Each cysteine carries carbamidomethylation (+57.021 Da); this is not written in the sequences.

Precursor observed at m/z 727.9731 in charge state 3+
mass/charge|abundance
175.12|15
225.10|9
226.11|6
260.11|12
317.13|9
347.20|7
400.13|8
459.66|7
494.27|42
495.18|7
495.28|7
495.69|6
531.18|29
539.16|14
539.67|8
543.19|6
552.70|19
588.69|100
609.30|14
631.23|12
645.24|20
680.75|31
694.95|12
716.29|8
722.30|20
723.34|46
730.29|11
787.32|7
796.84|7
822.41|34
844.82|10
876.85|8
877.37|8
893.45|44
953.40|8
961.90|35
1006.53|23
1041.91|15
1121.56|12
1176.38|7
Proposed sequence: VCGLCGNFDDIAVNDFATR with a potassium ion in place of a proton (+37.956 Da); the site is not settled - good, 90%
Species: Homo sapiens
Peaks accounted for:
y1: 175.12
b2: 260.11
b3: 317.13
y3: 347.20
y4: 494.27
y5: 609.30
y18^3+: 694.95
prec-NH3^3+: 722.30
y6: 723.34
y14^2+: 796.84
y7: 822.41
y15^2+: 876.85
y8: 893.45
y17-NH3^2+: 953.40
y17^2+: 961.90
y9: 1006.53
y18^2+: 1041.91
y10: 1121.56
b10: 1176.38

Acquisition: The biological material was derived from Homo sapiens. Proteins were digested with trypsin. The instrument in this experiment was Orbitrap Eclipse; ions were fragmented by HCD.